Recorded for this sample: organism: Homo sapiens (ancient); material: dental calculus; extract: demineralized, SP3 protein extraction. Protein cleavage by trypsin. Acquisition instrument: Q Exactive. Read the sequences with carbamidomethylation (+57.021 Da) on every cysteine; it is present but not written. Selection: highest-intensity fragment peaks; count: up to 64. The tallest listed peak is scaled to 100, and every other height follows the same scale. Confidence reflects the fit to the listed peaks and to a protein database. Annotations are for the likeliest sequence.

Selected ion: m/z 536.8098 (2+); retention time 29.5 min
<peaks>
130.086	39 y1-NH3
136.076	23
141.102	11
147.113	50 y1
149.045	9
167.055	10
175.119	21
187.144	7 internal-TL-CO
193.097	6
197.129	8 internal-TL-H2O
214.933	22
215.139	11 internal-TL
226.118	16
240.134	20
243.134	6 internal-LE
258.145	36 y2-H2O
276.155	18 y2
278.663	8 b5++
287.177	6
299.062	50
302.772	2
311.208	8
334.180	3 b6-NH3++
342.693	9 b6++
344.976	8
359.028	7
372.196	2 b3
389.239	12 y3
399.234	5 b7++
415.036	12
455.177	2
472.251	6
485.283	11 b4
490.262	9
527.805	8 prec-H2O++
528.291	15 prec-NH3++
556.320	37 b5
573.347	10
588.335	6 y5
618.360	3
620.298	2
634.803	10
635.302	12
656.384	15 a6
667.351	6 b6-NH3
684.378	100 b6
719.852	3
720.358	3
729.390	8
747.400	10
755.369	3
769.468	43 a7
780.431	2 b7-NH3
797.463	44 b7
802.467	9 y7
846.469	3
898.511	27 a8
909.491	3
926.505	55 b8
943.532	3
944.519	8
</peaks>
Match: NRTLAQLEK
ID confidence: 0.99
Modifications: none
Chemical formula: C45H81N15O15
Calculated monoisotopic mass: 1071.6037 Da
Precursor error: +1.3 ppm
Matched intensity: 64%
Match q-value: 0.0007
Observed mass: 1071.605 Da
Order taken from the database: N1-R2